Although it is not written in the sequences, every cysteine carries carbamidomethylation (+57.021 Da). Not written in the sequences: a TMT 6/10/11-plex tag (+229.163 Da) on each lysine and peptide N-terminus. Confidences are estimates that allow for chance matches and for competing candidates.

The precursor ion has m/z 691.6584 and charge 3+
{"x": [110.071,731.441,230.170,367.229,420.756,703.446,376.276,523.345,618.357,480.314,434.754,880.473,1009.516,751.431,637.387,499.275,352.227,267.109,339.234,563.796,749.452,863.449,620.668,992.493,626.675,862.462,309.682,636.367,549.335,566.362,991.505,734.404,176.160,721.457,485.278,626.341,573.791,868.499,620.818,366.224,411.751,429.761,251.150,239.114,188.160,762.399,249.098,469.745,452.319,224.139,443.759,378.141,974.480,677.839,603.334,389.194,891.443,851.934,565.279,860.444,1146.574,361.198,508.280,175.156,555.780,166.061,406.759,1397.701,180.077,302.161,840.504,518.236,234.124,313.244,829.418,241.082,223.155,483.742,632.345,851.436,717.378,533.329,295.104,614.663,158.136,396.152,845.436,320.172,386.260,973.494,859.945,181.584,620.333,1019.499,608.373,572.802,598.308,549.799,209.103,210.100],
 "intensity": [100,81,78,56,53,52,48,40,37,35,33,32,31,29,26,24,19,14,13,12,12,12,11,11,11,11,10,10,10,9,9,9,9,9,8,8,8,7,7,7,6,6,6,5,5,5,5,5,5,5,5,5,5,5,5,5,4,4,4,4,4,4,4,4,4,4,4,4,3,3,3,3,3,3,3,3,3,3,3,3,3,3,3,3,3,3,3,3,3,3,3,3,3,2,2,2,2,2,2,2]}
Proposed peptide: HIS(ph)S(ph)IHEENNFK
Match confidence: secure, 99%
PTMs: phosphorylation on S3 and phosphorylation on S4; Chemical formula: C79[13C]8H137N21[15N]2O31P2; Monoisotopic mass: 2071.9535 Da; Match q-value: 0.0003; From protein: Coronin (PF3D7_1251200, Q8I4S2); Taxon: Plasmodium falciparum; Neutral mass: 2071.953 Da
Labelled peaks: 110.071 -> immonium H, 223.155 -> internal-IH-CO, 230.170 -> tag ion, 239.114 -> internal-HE-CO, 249.098 -> internal-HE-H2O, 251.150 -> internal-IH, 267.109 -> internal-HE, 339.234 -> a1, 367.229 -> b1, 376.276 -> y1, 378.141 -> internal-HEE-H2O, 396.152 -> internal-HEE, 452.319 -> a2, 480.314 -> b2, 483.742 -> b6-H3PO4++, 523.345 -> y2, 549.335 -> b3-H3PO4, 565.279 -> y7-NH3++, 573.791 -> y7++, 637.387 -> y3, 734.404 -> y4-NH3, 751.431 -> y4, 829.418 -> b5-H3PO4, 862.462 -> y5-H2O, 863.449 -> y5-NH3, 880.473 -> y5, 991.505 -> y6-H2O, 992.493 -> y6-NH3, 1009.516 -> y6, 1146.574 -> y7

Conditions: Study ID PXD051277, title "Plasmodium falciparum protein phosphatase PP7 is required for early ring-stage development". Organism of origin: Plasmodium falciparum 3D7. Experimental condition: strain: 3D7 DiCre PP7-HA:loxP; material: schizonts (saponin-lysed parasite pellet); medium: RPMI 1640 with Albumax II in human erythrocytes; extract: SMOAC phosphopeptide enrichment, basic reversed-phase fractionation; tmt channels: vehicle (DMSO) vs rapamycin-induced PP7 disruption, 5 each; fraction: fraction 4. Proteolysis: trypsin. Instrument and fragmentation method: Orbitrap Eclipse, HCD.